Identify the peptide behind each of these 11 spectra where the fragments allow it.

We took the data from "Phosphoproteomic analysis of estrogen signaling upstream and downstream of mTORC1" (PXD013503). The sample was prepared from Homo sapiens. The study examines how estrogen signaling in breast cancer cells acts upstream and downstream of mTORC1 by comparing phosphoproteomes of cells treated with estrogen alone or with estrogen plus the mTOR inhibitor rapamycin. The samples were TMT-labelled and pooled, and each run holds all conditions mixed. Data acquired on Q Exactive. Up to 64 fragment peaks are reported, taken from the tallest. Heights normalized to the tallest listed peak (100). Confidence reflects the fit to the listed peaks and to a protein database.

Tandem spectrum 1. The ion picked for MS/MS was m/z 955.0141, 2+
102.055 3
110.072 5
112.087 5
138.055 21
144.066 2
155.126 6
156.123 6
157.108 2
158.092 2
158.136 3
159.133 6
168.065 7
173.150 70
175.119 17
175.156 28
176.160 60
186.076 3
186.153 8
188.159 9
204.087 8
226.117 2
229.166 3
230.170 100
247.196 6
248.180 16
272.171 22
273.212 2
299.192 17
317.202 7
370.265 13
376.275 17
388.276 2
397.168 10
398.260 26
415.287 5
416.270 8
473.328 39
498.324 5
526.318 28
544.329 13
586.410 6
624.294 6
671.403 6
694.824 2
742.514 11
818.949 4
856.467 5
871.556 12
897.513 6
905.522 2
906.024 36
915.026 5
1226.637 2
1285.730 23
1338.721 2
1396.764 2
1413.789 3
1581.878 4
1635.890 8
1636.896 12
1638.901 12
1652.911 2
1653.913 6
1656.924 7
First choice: (tmt)-S(ph)VQPTSEERIPK(tmt)
How sure: 99%
Competing matches: nothing close
Chemical formula: C74[13C]8H140N19[15N]2O28P
Explained intensity: 41%
Bonds covered: 8 of 11
Peak assignments:
mz,ion
376.275,y1
473.328,y2
586.410,y3
742.514,y4
871.556,y5
1285.730,y9
1413.789,y10
397.168,b1
624.294,b3
1396.764,y10-NH3
398.260,b2-H3PO4
526.318,b3-H3PO4
1338.721,b10-H3PO4
906.024,precursor-H3PO4(2+)
102.055,imm E
112.087,imm R-NH3
230.170,whole tag

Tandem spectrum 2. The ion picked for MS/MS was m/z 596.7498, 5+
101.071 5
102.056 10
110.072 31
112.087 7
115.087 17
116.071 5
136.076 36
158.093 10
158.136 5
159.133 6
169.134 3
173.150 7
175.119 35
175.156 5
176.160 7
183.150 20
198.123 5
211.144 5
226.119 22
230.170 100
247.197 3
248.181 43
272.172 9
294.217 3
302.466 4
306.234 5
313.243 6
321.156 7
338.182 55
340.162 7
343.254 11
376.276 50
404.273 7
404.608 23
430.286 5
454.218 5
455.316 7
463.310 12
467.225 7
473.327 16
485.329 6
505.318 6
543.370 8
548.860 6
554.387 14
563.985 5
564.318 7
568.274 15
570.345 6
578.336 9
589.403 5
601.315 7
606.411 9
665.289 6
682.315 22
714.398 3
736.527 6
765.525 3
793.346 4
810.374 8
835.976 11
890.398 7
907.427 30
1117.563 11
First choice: (tmt)-K(tmt)K(tmt)PTS(ph)PVK(tmt)PIPQNTEYR
How sure: 90%
Competing matches: (tmt)-K(tmt)K(tmt)PT(ph)SPVK(tmt)PIPQNTEYR (10%)
Chemical formula: C121[13C]16H228N29[15N]4O37P
Explained intensity: 51%
Bonds covered: 10 of 16
Peak assignments for the first candidate:
mz,ion
175.119,y1
338.182,y2
467.225,y3
568.274,y4
682.315,y5
810.374,y6
907.427,y7
454.218,y7(2+)
1117.563,y9
835.976,y12(2+)
294.217,b1(2+)
158.093,y1-NH3
321.156,y2-NH3
665.289,y5-NH3
793.346,y6-NH3
890.398,y7-NH3
606.411,b5-H3PO4(2+)
340.162,int(PQN)
554.387,int(PVK(tmt))
101.071,imm Q
102.056,imm E
112.087,imm R-NH3
136.076,imm Y
230.170,whole tag

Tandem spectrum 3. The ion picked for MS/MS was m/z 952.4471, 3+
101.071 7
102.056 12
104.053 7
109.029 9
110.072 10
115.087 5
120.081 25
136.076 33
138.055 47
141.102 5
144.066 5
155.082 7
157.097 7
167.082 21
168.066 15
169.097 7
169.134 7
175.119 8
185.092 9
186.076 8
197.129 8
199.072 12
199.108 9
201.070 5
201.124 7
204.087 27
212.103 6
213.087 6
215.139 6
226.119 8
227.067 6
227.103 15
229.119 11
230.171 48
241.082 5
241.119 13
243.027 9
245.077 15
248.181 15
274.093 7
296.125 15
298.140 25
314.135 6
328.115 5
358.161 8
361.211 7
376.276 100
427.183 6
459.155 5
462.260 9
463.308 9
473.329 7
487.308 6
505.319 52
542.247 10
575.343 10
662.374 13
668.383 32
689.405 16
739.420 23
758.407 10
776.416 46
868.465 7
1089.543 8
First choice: (tmt)-MTLSNPSELDELMS(ph)EEAYEK(tmt) with an M+1 precursor
How sure: 80%
Competing matches: (tmt)-MTLSNPS(ph)ELDELMSEEAYEK(tmt) with an M+1 precursor (15%)
Peak assignments for the first candidate:
mz,ion
376.276,y1
505.319,y2
668.383,y3
739.420,y4
868.465,y5
361.211,b1
462.260,b2
575.343,b3
662.374,b4
776.416,b5
1089.543,b8
487.308,y2-H2O
758.407,b5-H2O
296.125,int(PSE-H2O)
314.135,int(PSE)
358.161,int(ELD)
542.247,int(PSELD)
102.056,imm E
104.053,imm M
136.076,imm Y
230.171,whole tag

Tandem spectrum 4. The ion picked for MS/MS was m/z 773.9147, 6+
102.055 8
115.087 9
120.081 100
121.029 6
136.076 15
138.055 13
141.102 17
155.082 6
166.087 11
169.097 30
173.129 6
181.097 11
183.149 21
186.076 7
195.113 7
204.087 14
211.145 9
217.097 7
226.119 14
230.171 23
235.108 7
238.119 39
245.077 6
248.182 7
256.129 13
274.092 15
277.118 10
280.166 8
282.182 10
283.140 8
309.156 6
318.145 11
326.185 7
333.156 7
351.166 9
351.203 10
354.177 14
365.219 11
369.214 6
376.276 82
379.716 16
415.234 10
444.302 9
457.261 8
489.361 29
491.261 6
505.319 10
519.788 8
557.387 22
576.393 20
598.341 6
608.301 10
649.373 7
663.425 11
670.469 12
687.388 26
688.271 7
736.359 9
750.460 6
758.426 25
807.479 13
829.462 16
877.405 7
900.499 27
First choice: no peptide assigned

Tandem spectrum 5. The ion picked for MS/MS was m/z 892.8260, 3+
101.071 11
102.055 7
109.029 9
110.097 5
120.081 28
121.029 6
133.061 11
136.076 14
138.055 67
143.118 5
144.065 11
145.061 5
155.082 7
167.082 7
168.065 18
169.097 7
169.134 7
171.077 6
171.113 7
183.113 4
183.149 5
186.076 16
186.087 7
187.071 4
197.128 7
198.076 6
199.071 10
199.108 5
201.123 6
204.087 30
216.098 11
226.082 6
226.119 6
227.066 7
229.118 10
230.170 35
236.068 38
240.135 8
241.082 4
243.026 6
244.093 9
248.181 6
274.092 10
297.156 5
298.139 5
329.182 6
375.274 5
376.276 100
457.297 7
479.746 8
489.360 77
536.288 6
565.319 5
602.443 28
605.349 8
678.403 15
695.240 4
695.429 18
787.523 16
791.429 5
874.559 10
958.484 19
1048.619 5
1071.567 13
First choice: no reliable match

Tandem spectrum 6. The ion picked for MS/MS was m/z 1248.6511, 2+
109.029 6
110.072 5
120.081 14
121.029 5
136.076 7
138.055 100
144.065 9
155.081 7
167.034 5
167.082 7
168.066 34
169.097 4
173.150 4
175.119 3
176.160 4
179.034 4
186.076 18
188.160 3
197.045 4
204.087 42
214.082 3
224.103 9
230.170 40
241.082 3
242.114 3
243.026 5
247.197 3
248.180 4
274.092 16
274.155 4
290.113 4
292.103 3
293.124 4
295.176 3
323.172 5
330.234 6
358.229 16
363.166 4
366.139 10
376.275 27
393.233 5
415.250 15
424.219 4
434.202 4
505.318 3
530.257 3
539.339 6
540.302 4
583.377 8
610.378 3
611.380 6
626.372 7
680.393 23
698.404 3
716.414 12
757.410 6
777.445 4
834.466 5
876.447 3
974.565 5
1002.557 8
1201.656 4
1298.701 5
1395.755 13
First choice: (tmt)-QGPVS(ph)PGPAPPPSFIMSYK(tmt) with an M+1 precursor
How sure: 90%
Competing matches: nothing close
Chemical formula: C107[13C]8H178N23[15N]2O32PS
Explained intensity: 34%
Bonds covered: 9 of 18
Peak assignments:
mz,ion
376.275,y1
539.339,y2
626.372,y3
757.410,y4
1201.656,y8
1298.701,y9
1395.755,y10
358.229,b1
415.250,b2
680.393,b5-H3PO4
777.445,b6-H3PO4
834.466,b7-H3PO4
1002.557,b9-H3PO4
330.234,a1
323.172,int(PGPA)
120.081,imm F
136.076,imm Y
230.170,whole tag

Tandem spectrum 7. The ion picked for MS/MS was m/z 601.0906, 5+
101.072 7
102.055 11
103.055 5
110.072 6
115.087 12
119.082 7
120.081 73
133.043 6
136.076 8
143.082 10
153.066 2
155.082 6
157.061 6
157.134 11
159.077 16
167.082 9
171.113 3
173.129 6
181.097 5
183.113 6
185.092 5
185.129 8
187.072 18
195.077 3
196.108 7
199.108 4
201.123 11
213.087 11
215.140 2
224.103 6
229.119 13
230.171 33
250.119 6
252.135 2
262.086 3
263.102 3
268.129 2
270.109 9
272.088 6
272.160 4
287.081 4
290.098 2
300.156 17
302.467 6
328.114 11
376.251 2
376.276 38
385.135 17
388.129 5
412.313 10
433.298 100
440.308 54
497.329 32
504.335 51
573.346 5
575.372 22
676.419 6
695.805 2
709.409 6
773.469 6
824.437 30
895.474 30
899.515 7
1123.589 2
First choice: (tmt)-PIGPDDAIDALSSDFTC(cam)GS(ph)PTAAGK(tmt)
How sure: 85%
Competing matches: another sequence or form (15%)
Chemical formula: C120[13C]8H204N29[15N]2O47PS
Explained intensity: 86%
Bonds covered: 12 of 24
Peak assignments:
mz,ion
376.276,y1
433.298,y2
504.335,y3
575.372,y4
676.419,y5
773.469,y6
440.308,b2
497.329,b3
709.409,b5
824.437,b6
895.474,b7
1123.589,b9
899.515,y8-H3PO4
412.313,a2
115.087,int(AA-CO)
143.082,int(AA)
155.082,int(GP)
157.134,int(AI-CO)
159.077,int(DA-CO)
171.113,int(IG)
173.129,int(LS-CO)
181.097,int(PT-H2O)
183.113,int(LS-H2O)
185.092,int(PD-CO)
185.129,int(AI)
187.072,int(DA)
199.108,int(PT)
201.123,int(LS)
213.087,int(PD)
229.119,int(ID)
262.086,int(TC(cam))
263.102,int(DF)
270.109,int(GPD)
272.088,int(SSD-H2O)
272.160,int(ALS)
290.098,int(SSD)
300.156,int(DAI)
328.114,int(PDD)
385.135,int(GPDD)
120.081,imm F
133.043,imm C(cam)
230.171,whole tag

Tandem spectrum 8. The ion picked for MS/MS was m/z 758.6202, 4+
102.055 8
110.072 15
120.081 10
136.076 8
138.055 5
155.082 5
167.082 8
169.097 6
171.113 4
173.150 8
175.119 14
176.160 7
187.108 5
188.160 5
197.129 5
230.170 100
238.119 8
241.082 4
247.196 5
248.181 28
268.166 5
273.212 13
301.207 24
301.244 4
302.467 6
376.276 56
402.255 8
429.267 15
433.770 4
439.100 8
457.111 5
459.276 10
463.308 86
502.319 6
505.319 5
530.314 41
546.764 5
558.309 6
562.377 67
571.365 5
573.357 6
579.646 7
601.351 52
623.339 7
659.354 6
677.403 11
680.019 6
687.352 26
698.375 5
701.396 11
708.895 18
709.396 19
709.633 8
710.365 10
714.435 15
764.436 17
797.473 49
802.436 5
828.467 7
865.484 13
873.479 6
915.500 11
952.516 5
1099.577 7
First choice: unidentified

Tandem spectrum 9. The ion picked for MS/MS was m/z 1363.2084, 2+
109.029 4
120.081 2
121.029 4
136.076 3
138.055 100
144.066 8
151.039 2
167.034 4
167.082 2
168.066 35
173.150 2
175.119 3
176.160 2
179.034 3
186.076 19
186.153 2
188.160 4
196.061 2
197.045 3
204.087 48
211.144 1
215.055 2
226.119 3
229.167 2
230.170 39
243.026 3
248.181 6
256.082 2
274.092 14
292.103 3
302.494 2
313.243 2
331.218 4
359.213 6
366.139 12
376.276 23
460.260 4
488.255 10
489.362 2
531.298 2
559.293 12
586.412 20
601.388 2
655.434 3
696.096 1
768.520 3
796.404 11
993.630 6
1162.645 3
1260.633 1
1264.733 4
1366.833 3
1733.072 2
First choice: no peptide assigned

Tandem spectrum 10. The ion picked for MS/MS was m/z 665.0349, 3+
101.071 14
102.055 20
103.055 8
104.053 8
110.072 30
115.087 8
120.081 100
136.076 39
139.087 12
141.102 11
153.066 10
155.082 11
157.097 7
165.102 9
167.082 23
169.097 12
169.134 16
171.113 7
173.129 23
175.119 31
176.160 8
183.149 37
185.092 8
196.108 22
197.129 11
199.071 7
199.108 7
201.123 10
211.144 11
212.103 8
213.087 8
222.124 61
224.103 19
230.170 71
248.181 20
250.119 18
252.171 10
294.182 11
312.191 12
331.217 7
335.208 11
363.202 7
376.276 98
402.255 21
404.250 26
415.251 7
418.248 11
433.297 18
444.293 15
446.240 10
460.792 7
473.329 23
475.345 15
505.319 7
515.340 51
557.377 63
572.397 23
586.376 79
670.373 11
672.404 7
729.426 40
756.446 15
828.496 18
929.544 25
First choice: (tmt)-TALATS(ph)PITVGDLGIVR
How sure: 65%
Competing matches: (tmt)-TALAT(ph)SPITVGDLGIVR (30%)
Peak assignments for the first candidate:
mz,ion
175.119,y1
444.293,y4
557.377,y5
672.404,y6
729.426,y7
828.496,y8
929.544,y9
331.217,b1
402.255,b2
515.340,b3
586.376,b4
756.446,b6-H3PO4
294.182,int(PIT-H2O)
312.191,int(PIT)
230.170,whole tag

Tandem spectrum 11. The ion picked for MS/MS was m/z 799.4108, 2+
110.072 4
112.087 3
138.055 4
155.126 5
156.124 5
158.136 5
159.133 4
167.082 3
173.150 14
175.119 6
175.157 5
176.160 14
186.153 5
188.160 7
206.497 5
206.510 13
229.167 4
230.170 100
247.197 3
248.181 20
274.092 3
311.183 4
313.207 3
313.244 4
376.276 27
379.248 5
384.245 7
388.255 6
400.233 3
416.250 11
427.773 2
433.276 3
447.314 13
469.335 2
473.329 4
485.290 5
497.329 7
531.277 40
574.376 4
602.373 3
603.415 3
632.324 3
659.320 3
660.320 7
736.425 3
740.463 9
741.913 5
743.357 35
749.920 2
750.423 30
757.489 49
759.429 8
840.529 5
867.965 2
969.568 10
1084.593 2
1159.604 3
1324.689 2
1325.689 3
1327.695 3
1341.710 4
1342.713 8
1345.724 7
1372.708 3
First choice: (tmt)-WDET(ph)PGRAK(tmt)
How sure: 99%
Competing matches: nothing close
Chemical formula: C62[13C]8H111N16[15N]2O22P
Explained intensity: 62%
Bonds covered: 7 of 8
Peak assignments:
mz,ion
376.276,y1
447.314,y2
603.415,y3
757.489,y5
379.248,y5(2+)
416.250,b1
531.277,b2
660.320,b3
740.463,y5-NH3
840.529,y6-H3PO4
969.568,y7-H3PO4
485.290,y7-H3PO4(2+)
1084.593,y8-H3PO4
743.357,b4-H3PO4
388.255,a1
632.324,a3
750.423,precursor-H3PO4(2+)
311.183,int(PGR)
112.087,imm R-NH3
230.170,whole tag